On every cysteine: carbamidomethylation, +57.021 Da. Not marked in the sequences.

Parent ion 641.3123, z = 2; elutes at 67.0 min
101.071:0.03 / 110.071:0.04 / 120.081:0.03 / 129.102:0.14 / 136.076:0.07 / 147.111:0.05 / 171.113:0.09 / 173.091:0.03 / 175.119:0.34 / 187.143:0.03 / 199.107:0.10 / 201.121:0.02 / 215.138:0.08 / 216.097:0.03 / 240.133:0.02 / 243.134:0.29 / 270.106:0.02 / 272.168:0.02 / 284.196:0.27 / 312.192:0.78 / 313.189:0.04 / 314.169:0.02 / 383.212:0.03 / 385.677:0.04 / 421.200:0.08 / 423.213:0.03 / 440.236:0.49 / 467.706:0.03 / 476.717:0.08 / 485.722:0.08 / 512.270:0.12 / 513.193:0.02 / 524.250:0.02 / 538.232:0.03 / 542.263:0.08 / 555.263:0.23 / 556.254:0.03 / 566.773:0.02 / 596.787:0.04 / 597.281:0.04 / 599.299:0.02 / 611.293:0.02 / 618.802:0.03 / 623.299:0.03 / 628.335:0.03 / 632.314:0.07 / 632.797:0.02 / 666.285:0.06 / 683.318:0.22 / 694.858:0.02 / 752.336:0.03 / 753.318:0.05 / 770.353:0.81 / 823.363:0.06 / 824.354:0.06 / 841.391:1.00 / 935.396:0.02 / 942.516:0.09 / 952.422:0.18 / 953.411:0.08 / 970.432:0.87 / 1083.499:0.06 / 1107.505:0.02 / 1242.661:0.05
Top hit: [Formyl]-GLLEASQDGAHR
How sure: highly likely, 90%
Mods: formylation on the N-terminus
Formula: C52H84N18O20
Theoretical neutral mass: 1280.6109 Da
Mass error: -0.7 ppm
Explained intensity: 86%
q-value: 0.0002
Source protein: Protein-cysteine N-palmitoyltransferase HHAT-like protein (Hhatl, Q9D1G3)
Position in protein: 29-40
Measured neutral mass: 1280.610 Da
Marked peaks:
  841.391 y8
  970.432 b10
  770.353 y7
  312.192 b3
  440.236 y4
  175.119 y1
  243.134 int LE
  284.196 a3
  555.263 y5
  683.318 y6
  952.422 b10-18
  512.270 b5
  199.107 b2
  171.113 a2
  476.717 y9-18(2+)
  421.200 y8(2+)
  215.138 int LE-28
  485.722 y9(2+)
  542.263 y10(2+)
  953.411 b10-17
  632.314 precursor-18(2+)
  824.354 y8-17
  666.285 y6-17
  753.318 y7-17
  110.071 immonium H
  385.677 y7(2+)
  383.212 y3
  423.213 y4-17
  101.071 immonium Q
  216.097 int SQ
  752.336 y7-18
  538.232 y5-17
  314.169 int LEA
  1107.505 b11
  632.797 precursor-17(2+)
  599.299 b6

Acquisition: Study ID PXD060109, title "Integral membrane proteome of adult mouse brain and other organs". Sample species: Mus musculus. Experimental condition: genotype: wild type; material: skeletal muscle; extract: integral membrane fraction (carbonate-extracted); time: adult. Protein cleavage by trypsin.